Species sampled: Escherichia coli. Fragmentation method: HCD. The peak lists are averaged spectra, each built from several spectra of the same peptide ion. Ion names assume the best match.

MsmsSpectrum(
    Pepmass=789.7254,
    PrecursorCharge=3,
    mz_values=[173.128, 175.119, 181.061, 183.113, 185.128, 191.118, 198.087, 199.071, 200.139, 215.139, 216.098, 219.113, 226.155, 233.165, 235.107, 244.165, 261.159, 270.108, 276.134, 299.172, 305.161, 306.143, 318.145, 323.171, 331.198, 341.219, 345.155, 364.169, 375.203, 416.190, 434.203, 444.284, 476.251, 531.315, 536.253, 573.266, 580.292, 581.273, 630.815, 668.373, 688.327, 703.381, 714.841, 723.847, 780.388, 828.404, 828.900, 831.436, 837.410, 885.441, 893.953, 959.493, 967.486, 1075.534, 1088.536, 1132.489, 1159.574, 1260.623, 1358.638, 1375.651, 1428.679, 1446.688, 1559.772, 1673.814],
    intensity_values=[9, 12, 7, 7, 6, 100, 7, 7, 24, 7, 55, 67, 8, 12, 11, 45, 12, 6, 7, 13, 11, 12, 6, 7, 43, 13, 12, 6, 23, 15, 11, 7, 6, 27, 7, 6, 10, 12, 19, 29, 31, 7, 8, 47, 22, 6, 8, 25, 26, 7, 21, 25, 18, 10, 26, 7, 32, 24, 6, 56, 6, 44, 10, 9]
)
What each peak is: y2 +PK (244.165) | y3 +S (331.198) | y4 +I (444.284) | y5 +S (531.315) | y6 +H (668.373) | y7 +Y (831.436) | y8 +Q (959.493) | y9 +E (1088.536) | y10 +A (1159.574) | y10++ (580.292) | y11 +T (1260.623) | y11++ (630.815) | y12 +N[+0.9840] (1375.651) | y12++ (688.327) | y13 +A (1446.688) | y13++ (723.847) | y14 +L (1559.772) | y14++ (780.388) | y15 +N (1673.814) | y15++ (837.410) | y16++ +L (893.953) | y17++ +F (967.486) | b2 +AF (219.113) | b3 +S (306.143) | b4 +Q (434.203) | b5 +F (581.273) | y2-H2O (226.155) | y9-NH3++ (536.253) | y13-H2O (1428.679) | y13-H2O++ (714.841) | y15-H2O++ (828.404) | y15-NH3++ (828.900) | y16-NH3++ (885.441) | b4-H2O (416.190) | a2 (191.118) | internal LA (185.128) | internal SQ-H2O (198.087) | internal SQ (216.098) | internal FL-CO (233.165) | internal FS (235.107) | internal FL (261.159) | internal QF (276.134) | internal NLA (299.172) | internal LNL (341.219) | internal FLN (375.203) | internal SQFL (476.251)
Best hit: AFSQFLNLAN[+0.9840]TAEQYHSISPK
Match probability: 0.99
Also possible: n/a
Modified residues: deamidation on N10
Monoisotopic mass: 2366.1543 Da
Intensity explained: 87%
Backbone bonds with an ion: 18 of 20
Species: Escherichia coli
Order not shown by the fragments: A1-F2, P20-K21